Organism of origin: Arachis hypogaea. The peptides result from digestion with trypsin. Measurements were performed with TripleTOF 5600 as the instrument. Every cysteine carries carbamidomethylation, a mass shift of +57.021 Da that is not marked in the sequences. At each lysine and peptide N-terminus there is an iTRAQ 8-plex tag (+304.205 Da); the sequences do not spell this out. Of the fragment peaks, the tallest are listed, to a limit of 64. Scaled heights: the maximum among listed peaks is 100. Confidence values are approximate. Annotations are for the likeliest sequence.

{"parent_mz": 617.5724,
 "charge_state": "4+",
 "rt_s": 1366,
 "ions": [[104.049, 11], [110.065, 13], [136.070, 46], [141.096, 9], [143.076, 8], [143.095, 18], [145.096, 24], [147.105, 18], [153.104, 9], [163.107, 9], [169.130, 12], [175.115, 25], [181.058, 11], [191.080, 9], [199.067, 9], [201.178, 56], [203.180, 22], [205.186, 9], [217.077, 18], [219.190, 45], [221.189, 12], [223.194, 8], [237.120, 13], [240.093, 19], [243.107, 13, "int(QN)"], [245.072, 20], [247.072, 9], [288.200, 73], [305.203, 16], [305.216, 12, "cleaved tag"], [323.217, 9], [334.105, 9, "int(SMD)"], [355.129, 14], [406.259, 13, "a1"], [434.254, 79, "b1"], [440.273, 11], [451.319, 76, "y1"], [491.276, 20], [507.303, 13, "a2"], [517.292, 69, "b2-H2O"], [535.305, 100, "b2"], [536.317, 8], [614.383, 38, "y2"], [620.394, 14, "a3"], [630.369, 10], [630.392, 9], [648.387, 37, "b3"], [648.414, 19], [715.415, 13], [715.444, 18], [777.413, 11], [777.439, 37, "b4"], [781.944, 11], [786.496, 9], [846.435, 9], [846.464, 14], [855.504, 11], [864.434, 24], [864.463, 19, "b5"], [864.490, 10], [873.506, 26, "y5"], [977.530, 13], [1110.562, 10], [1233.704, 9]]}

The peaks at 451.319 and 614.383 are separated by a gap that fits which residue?
gap=163.064; residue=tyrosine (Y); residue mass=163.063

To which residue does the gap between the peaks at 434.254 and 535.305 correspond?
The spacing of 101.051 matches threonine (T), whose residue mass is 101.048.

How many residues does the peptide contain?
16 amino acid residues.

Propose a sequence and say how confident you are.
{"ETIESMDEQNLSATYK": "near certain"}

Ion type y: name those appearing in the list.
y1, y2 and y5.